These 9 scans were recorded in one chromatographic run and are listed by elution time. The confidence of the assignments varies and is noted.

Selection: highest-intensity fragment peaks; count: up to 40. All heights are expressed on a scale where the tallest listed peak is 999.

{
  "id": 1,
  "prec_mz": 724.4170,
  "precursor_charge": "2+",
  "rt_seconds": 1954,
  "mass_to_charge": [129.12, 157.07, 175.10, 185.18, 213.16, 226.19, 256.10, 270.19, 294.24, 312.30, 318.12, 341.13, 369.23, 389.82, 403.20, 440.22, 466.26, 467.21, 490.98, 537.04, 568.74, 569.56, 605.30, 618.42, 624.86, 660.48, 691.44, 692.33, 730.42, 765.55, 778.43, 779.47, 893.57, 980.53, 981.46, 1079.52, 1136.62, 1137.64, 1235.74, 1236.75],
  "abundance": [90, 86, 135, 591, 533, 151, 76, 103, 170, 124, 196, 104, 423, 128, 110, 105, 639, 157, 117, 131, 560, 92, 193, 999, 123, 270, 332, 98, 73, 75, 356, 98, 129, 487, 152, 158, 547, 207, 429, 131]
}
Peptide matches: {"LVVGVSDSPKPPPR": "firm, 99%"}
Theoretical neutral mass: 1446.8195 Da | Precursor error: -0.0 ppm | Share of listed intensity explained: 80% | Taxon: Mycolicibacterium smegmatis | Measured neutral mass: 1446.819 Da
Fragment assignments:
- y1-H2O, 157.07
- y1, 175.10
- a2, 185.18
- b2, 213.16
- b3-H2O, 294.24
- b3, 312.30
- y3 or b4, 369.23
- y7++, 389.82
- y4, 466.26
- y4 13C, 467.21
- y9++, 490.98
- y11++, 568.74
- y12++, 618.42
- y6, 691.44
- y6 13C, 692.33
- y7, 778.43
- y7 13C, 779.47
- y8, 893.57
- y9, 980.53
- y9 13C, 981.46
- y10 or b11, 1079.52
- y11, 1136.62
- y11 13C, 1137.64
- y12, 1235.74
- y12 13C, 1236.75

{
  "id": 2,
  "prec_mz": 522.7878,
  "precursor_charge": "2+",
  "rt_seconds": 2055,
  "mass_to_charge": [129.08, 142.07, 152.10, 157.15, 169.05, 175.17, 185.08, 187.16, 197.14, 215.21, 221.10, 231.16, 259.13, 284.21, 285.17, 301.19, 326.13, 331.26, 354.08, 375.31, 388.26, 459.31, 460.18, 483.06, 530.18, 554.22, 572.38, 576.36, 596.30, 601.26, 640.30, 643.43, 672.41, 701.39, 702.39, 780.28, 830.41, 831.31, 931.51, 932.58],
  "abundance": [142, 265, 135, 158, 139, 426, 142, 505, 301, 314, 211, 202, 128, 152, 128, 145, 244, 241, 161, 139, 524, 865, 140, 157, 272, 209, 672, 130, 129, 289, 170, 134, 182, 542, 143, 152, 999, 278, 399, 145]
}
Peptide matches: {"LTEELAGGVR": "firm, 99%"}
Theoretical neutral mass: 1043.5611 Da | Precursor error: -0.1 ppm | Share of listed intensity explained: 64% | Taxon: Mycolicibacterium smegmatis | Measured neutral mass: 1043.561 Da
Fragment assignments:
- y1-H2O, 157.15
- y1, 175.17
- a2, 187.16
- b2-H2O, 197.14
- b2, 215.21
- b3-H2O, 326.13
- y3, 331.26
- y4, 388.26
- y5, 459.31
- y5 13C, 460.18
- y6, 572.38
- y7, 701.39
- y7 13C, 702.39
- y8, 830.41
- y8 13C, 831.31
- y9, 931.51
- y9 13C, 932.58

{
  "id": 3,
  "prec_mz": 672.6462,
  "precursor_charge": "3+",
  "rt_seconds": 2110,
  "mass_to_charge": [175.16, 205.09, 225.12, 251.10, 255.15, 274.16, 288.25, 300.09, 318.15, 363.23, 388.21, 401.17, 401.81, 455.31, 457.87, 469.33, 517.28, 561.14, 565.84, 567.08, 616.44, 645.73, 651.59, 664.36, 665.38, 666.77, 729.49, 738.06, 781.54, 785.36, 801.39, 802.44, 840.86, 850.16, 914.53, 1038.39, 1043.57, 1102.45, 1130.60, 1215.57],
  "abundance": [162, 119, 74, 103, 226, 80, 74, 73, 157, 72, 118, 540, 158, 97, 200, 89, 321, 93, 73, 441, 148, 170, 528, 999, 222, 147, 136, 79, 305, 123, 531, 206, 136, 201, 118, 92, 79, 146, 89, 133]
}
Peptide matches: {"M[Oxidation]GLHSQDTSELHFENVR": "firm, 99%"}
Theoretical neutral mass: 2014.9167 Da | Precursor error: +0.0 ppm | Share of listed intensity explained: 77% | Taxon: Mycolicibacterium smegmatis | Measured neutral mass: 2014.917 Da
Fragment assignments:
- y1, 175.16
- b2, 205.09
- y2, 274.16
- b3-H2O, 300.09
- b3, 318.15
- y3, 388.21
- y6++, 401.17
- b4, 455.31
- y7++, 457.87
- y4, 517.28
- y9++, 565.84
- y14+++, 567.08
- y10++, 616.44
- y5, 664.36
- y5 13C, 665.38
- precursor-H2O+++, 666.77
- y12++, 738.06
- y13++, 781.54
- b7, 785.36
- y6, 801.39
- y6 13C, 802.44
- y14-H2O++, 840.86
- y14++, 850.16
- y7, 914.53
- y8, 1043.57
- b10, 1102.45
- y9, 1130.60
- b11, 1215.57

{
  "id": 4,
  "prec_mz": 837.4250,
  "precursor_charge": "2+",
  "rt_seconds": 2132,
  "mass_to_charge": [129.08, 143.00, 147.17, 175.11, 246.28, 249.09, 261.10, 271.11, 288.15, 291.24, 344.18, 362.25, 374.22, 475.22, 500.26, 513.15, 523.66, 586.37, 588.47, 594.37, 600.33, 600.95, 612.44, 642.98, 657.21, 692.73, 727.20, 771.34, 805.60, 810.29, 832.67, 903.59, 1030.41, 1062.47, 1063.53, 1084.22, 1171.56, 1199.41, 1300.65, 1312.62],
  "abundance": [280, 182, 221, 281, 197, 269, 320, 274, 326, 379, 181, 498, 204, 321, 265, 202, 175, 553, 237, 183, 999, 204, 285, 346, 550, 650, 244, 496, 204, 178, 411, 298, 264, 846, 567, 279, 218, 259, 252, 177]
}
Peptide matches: {"MRPALSDYQHLASGK": "firm, 99%"}
Theoretical neutral mass: 1672.8355 Da | Precursor error: -0.0 ppm | Share of listed intensity explained: 60% | Taxon: Mycolicibacterium smegmatis | Measured neutral mass: 1672.835 Da
Fragment assignments:
- y1-H2O, 129.08
- y1, 147.17
- b2-NH3, 271.11
- b2, 288.15
- y3, 291.24
- y4-H2O, 344.18
- y4, 362.25
- y5, 475.22
- y6-H2O, 594.37
- b10++, 600.33
- y6, 612.44
- b11++, 657.21
- b12++, 692.73
- b7, 771.34
- y8, 903.59
- b9, 1062.47
- b9 13C, 1063.53
- a10, 1171.56
- b10, 1199.41
- b11, 1312.62

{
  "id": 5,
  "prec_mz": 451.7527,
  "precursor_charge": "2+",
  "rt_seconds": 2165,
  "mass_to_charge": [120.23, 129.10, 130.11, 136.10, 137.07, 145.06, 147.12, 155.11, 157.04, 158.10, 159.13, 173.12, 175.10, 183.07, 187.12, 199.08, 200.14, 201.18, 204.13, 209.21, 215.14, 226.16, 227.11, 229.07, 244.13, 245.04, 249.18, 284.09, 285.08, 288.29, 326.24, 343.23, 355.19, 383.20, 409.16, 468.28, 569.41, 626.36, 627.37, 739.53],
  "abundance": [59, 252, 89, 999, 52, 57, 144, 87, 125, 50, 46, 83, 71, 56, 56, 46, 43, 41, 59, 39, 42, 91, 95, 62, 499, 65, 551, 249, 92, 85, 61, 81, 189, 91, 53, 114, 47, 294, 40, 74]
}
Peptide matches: {"YLGPEVPK": "firm, 99%"}
Theoretical neutral mass: 901.4909 Da | Precursor error: -0.1 ppm | Share of listed intensity explained: 42% | Taxon: Mycolicibacterium smegmatis | Measured neutral mass: 901.491 Da
Fragment assignments:
- y1-H2O, 129.10
- y1, 147.12
- y2-H2O, 226.16
- y2-NH3, 227.11
- y2, 244.13
- a2, 249.18
- y3-NH3, 326.24
- y3, 343.23
- y5, 569.41
- y6, 626.36
- y6 13C, 627.37
- y7, 739.53

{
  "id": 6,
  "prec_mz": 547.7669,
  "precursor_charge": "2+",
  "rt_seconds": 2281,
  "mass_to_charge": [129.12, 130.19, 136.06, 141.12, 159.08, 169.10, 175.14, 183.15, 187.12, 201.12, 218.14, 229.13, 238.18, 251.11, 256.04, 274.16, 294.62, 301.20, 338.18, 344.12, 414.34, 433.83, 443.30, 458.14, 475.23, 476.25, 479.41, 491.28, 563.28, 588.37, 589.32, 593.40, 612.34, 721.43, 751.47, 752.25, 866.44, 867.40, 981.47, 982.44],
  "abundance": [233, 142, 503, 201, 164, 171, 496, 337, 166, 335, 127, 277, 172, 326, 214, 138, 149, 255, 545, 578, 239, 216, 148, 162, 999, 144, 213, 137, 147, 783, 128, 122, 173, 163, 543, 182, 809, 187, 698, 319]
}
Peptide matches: {"LDDYLHYR": "firm, 99%"}
Theoretical neutral mass: 1093.5193 Da | Precursor error: -0.0 ppm | Share of listed intensity explained: 66% | Taxon: Mycolicibacterium smegmatis | Measured neutral mass: 1093.519 Da
Fragment assignments:
- imm(Y), 136.06
- y1, 175.14
- a2, 201.12
- b2, 229.13
- y4++, 294.62
- y2, 338.18
- b3, 344.12
- y6++, 433.83
- y3-NH3, 458.14
- y3, 475.23
- y3 13C, 476.25
- y7++, 491.28
- y4, 588.37
- y4 13C, 589.32
- y5, 751.47
- y6, 866.44
- y6 13C, 867.40
- y7, 981.47
- y7 13C, 982.44

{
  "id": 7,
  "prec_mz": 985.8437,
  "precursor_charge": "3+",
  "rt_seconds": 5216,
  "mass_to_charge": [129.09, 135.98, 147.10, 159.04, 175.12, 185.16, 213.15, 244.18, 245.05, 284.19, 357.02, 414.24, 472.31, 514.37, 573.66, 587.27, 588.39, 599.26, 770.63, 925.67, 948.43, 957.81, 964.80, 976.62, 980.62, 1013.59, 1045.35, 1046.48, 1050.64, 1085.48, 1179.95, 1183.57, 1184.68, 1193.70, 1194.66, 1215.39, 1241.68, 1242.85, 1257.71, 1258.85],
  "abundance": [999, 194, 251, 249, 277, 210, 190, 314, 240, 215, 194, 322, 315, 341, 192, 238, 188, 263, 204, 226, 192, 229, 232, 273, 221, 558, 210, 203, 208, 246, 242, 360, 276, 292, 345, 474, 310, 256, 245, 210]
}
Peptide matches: {"IDKGLAEEADGVQLM[Oxidation]KPMPTLDDLLAR": "tentative, 55%", "IDKGLAEEADGVQLMKPM[Oxidation]PTLDDLLAR": "speculative, 35%"}
Too few site-determining ions to place the modification firmly.
Taxon: Mycolicibacterium smegmatis | Measured neutral mass: 2954.509 Da
Fragment assignments for the first candidate:
- y1, 175.12
- b4, 414.24
- y4, 472.31
- y5, 587.27
- y26+++ or y17-H2O++, 948.43
- y17++, 957.81
- y9, 1013.59
- y19++, 1050.64
- y21++, 1179.95
- y22++, 1215.39
- y11, 1241.68

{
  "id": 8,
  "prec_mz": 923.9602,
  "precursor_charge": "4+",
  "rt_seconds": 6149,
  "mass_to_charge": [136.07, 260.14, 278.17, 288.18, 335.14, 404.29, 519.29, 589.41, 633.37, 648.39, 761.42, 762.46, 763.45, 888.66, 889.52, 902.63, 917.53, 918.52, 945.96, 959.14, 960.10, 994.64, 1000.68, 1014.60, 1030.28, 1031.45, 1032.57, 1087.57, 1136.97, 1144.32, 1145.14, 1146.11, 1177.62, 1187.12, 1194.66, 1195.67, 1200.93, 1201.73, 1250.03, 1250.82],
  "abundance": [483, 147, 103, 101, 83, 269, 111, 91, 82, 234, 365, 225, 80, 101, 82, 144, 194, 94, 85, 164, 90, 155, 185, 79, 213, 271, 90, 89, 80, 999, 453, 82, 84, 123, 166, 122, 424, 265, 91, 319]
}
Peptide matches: {"TWDDYSVERDTVQAHLAALDLVYNGVIEDTRK": "good, 90%"}
Theoretical neutral mass: 3691.8118 Da | Precursor error: -0.0 ppm | Share of listed intensity explained: 69% | Taxon: Mycolicibacterium smegmatis | Measured neutral mass: 3691.812 Da
Fragment assignments:
- imm(Y), 136.07
- a2 or y4++, 260.14
- b2, 288.18
- y3, 404.29
- y4, 519.29
- y5, 648.39
- y6, 761.42
- y6 13C, 762.46
- b15++, 902.63
- y8, 917.53
- y8 13C, 918.52
- y17++, 945.96
- b16++, 959.14
- b17++, 994.64
- b18++, 1030.28
- y9, 1031.45
- y9 13C, 1032.57
- b20++, 1144.32
- y10-NH3, 1177.62
- y10, 1194.66
- y10 13C, 1195.67
- b21++, 1200.93
- b22++, 1250.03

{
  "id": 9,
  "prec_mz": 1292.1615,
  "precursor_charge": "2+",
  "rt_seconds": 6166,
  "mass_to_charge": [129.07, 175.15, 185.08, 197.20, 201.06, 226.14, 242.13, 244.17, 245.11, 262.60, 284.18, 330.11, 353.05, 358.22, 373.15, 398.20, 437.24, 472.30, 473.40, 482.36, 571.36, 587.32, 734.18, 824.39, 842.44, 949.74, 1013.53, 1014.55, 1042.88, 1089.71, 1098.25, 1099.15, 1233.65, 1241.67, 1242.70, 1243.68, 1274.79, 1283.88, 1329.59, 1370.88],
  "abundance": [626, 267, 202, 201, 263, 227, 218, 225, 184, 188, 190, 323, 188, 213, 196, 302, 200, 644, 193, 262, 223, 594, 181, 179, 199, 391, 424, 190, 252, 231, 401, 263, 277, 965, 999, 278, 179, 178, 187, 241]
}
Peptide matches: {"GLAEEADGVQLMKPMPTLDDLLAR": "good, 90%"}
Theoretical neutral mass: 2582.3084 Da | Precursor error: +0.0 ppm | Share of listed intensity explained: 46% | Taxon: Mycolicibacterium smegmatis | Measured neutral mass: 2582.308 Da
Fragment assignments:
- y1, 175.15
- b3, 242.13
- b4-H2O, 353.05
- y4, 472.30
- y4 13C, 473.40
- b5-H2O, 482.36
- b6, 571.36
- y5, 587.32
- b9-H2O, 824.39
- b9, 842.44
- y17++, 949.74
- y9, 1013.53
- y9 13C, 1014.55
- y19++, 1042.88
- y20-H2O++, 1098.25
- y11, 1241.67

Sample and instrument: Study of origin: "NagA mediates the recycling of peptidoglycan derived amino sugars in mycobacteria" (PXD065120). Sampled organism(s): Mycolicibacterium smegmatis. Recorded for this sample: material: whole cells; medium: Middlebrook 7H9; time: mid-exponential phase (OD600 0.8); genotype: nagA deletion mutant. Digestion protease: trypsin. For these measurements the instrument was Orbitrap Fusion. Fragment masses are of low resolution, good to about 0.5 m/z.